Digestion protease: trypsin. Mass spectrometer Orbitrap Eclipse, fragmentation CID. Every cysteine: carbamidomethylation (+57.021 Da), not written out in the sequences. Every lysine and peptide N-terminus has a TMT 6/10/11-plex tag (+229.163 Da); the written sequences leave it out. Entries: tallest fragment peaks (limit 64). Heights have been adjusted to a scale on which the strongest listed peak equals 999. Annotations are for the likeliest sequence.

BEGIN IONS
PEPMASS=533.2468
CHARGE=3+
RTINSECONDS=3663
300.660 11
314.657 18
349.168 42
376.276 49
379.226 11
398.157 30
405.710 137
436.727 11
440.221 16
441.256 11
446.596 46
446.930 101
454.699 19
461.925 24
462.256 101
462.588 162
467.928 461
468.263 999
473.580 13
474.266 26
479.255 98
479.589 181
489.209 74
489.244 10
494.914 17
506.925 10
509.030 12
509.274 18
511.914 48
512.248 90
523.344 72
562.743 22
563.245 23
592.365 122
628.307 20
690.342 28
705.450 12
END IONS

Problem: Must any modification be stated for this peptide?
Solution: Yes, it is modified: oxidation on M1, phosphorylation on S4 and phosphorylation on S6.

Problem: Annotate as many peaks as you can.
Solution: 314.657 = b3 2+ | 349.168 = b4-H3PO4 2+ | 376.276 = y1 | 398.157 = b4 2+ | 405.710 = b5-H3PO4 2+ | 436.727 = y5-H3PO4 2+ | 454.699 = b5 2+ | 489.209 = b6-H3PO4 2+ | 511.914 = p-CH4SO 3+ | 523.344 = y2 | 562.743 = b7-H3PO4 2+ | 563.245 = b7-H3PO4 2+ M+1 | 592.365 = y3-H3PO4 | 628.307 = b3 | 690.342 = y3 | 705.450 = y4-H3PO4

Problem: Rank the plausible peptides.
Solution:
1) M(ox)NHS(ph)LS(ph)FK (confidence 0.99)

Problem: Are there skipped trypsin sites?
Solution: No missed sites.